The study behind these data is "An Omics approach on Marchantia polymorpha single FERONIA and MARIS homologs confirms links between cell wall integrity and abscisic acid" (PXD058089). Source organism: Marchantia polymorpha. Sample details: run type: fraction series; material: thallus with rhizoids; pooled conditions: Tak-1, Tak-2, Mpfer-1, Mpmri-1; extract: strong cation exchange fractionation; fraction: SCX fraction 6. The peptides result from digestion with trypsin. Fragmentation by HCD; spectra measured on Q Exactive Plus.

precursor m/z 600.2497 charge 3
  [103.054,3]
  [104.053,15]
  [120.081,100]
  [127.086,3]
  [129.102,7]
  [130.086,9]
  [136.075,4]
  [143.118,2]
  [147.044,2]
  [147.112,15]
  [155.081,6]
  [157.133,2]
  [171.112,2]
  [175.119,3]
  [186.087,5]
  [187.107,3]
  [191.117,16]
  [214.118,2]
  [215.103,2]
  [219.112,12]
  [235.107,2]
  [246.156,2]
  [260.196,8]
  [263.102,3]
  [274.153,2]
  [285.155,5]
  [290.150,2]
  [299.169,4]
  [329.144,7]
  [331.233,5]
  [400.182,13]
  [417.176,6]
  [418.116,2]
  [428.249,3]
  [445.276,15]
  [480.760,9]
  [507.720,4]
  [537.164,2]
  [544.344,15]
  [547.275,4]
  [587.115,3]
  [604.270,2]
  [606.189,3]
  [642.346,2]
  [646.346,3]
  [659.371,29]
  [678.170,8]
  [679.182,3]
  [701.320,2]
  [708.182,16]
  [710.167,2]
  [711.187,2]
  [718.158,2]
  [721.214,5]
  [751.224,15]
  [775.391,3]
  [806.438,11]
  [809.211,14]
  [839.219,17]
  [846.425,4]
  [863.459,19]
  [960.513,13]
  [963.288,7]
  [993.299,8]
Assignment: FAASYDMPGFDVNAIK, carrying an iron(III) ion in place of three protons (+52.911 Da) at an undetermined site [90%]
Protein: Serine hydroxymethyltransferase (AXG93_313s1130, A0A176VGA1)
Residues: 453-468
Neutral mass: 1797.727 Da
Fragment assignments: 104.053 -> immonium M | 120.081 -> immonium F | 127.086 -> PG-CO internal | 129.102 -> y1-H2O | 130.086 -> y1-NH3 | 136.075 -> immonium Y | 147.112 -> y1 | 155.081 -> PG internal | 186.087 -> NA internal | 187.107 -> DV-CO internal | 191.117 -> a2 | 214.118 -> VN internal | 215.103 -> DV internal | 219.112 -> b2 | 235.107 -> FD-CO internal | 260.196 -> y2 | 263.102 -> FD internal | 285.155 -> VNA internal | 290.150 -> b3 | 299.169 -> NAI internal | 329.144 -> DVN internal | 331.233 -> y3 | 400.182 -> DVNA internal | 417.176 -> PGFD internal | 428.249 -> y4-NH3 | 445.276 -> y4 | 480.760 -> y9++ | 544.344 -> y5 | 642.346 -> y6-NH3 | 659.371 -> y6 | 708.182 -> b6 | 806.438 -> y7 | 839.219 -> b7 | 846.425 -> y8-NH3 | 863.459 -> y8 | 960.513 -> y9 | 993.299 -> b9